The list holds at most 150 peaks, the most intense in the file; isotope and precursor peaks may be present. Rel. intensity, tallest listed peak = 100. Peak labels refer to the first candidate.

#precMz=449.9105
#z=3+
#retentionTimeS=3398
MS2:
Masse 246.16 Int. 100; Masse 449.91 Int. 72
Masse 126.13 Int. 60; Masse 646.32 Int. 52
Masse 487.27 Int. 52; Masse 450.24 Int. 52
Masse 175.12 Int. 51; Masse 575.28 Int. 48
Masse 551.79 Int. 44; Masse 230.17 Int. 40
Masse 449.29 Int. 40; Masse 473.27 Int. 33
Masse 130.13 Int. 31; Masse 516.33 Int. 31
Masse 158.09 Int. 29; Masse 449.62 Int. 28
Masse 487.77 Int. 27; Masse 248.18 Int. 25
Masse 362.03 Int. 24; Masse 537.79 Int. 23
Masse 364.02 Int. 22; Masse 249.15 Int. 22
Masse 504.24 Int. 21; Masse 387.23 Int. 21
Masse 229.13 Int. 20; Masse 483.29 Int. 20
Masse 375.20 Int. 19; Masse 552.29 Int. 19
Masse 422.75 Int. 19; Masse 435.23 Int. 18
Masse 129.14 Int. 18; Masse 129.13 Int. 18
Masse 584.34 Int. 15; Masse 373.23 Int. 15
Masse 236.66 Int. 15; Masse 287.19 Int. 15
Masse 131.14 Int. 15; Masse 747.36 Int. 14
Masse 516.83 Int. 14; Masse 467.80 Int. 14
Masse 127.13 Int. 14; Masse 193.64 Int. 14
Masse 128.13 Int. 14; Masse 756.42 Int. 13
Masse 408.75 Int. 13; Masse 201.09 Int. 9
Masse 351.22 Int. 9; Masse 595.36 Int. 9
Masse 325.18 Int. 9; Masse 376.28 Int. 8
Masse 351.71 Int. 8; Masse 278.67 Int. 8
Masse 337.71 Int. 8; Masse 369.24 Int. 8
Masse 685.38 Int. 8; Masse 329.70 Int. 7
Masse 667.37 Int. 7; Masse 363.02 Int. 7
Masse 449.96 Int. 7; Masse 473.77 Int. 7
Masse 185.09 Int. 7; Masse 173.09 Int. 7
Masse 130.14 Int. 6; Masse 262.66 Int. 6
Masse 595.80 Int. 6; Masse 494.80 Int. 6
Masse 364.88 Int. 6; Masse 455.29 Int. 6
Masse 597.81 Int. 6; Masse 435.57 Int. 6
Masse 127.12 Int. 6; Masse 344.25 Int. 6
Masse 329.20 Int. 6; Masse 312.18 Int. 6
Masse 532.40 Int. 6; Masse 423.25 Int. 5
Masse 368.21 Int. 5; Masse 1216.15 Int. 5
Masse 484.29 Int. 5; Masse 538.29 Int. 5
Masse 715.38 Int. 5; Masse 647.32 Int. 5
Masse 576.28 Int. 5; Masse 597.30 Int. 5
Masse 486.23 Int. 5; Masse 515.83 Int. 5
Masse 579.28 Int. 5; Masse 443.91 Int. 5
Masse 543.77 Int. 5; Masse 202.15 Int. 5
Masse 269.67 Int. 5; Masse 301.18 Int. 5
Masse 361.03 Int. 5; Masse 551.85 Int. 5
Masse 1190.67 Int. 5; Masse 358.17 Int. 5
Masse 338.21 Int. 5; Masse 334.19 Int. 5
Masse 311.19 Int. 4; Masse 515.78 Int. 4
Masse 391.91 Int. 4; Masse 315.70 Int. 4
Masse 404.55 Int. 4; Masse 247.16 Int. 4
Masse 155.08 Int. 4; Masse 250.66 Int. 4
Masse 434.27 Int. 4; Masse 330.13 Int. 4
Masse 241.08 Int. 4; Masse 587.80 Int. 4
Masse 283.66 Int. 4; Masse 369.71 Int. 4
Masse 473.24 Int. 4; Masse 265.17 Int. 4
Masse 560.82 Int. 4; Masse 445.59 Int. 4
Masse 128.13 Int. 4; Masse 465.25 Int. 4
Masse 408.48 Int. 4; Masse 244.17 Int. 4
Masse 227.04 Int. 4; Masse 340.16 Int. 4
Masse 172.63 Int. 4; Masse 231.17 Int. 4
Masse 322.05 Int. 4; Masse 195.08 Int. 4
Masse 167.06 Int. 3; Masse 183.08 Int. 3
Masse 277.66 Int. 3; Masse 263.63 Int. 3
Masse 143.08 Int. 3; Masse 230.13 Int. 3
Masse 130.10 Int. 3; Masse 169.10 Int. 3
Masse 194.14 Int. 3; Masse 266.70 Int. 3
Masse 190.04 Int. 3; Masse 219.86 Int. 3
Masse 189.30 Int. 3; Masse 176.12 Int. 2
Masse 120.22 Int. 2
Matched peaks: tag reporter at 126.13 | tag reporter at 127.12 | tag reporter at 127.13 | tag reporter at 128.13 | tag reporter at 128.13 | tag reporter at 129.13 | tag reporter at 129.14 | tag reporter at 130.13 | tag reporter at 130.14 | tag reporter at 131.14 | int AA at 143.08 | int TA-H2O at 155.08 | y1-NH3 at 158.09 | int TA at 173.09 | y1 at 175.12 | y1 isotope at 176.12 | int AE-H2O at 183.08 | b1++ at 193.64 | b1++ isotope at 194.14 | int AE at 201.09 | y2-NH3 at 229.13 | y2-NH3 isotope at 230.13 | whole tag at 230.17 | whole tag isotope at 231.17 | y2 at 246.16 | y2 isotope at 247.16 | b2++ at 250.66 | b3++ at 301.18 | int AEE at 330.13 | b4++ at 351.71 | y3-NH3 at 358.17 | y3 at 375.20 | b5++ at 387.23 | b6++ at 422.75 | b6++ isotope at 423.25 | precursor-H2O+++ at 443.91 | precursor+++ at 449.91 | precursor+++ isotope at 450.24 | b2-NH3 at 483.29 | b2-NH3 isotope at 484.29 | y4-H2O at 486.23 | b7++ at 487.27 | b7++ isotope at 487.77 | y4 at 504.24 | b8++ at 551.79 | b8++ isotope at 552.29 | y5 at 575.28 | y5 isotope at 576.28 | b3-NH3 at 584.34 | y6 at 646.32 | y6 isotope at 647.32 | b4-NH3 at 685.38 | y7 at 747.36 | b5-NH3 at 756.42
Proposed peptide: [TMT6plex]-RNTTAAEEAR (0.99)
Molecular formula: C51[13C]4H95N18[15N]O20
Theoretical neutral mass: 1346.7105 Da
Precursor error: -0.6 ppm
Cleavages seen: 9 of 9
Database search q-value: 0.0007
Protein match: Importin-5 (IPO5, O00410)
Location: 50-59
Precursor neutral mass: 1346.710 Da
Specificity: one end was not made by the enzyme
Stretches of unproven order: none

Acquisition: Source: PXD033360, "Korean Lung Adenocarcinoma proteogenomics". The sample analysed here came from Homo sapiens. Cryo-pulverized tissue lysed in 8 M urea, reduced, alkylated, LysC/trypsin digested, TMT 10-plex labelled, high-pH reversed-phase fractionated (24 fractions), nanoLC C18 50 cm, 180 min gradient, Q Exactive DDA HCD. Recorded for this sample: material: lung tissue; clinical group: never-smoker lung adenocarcinoma without EGFR or ALK alteration; extract: tryptic peptides, high-pH reversed-phase fraction, global proteome; fraction: 7. The digestion used trypsin. Run on Q Exactive, fragmented with HCD.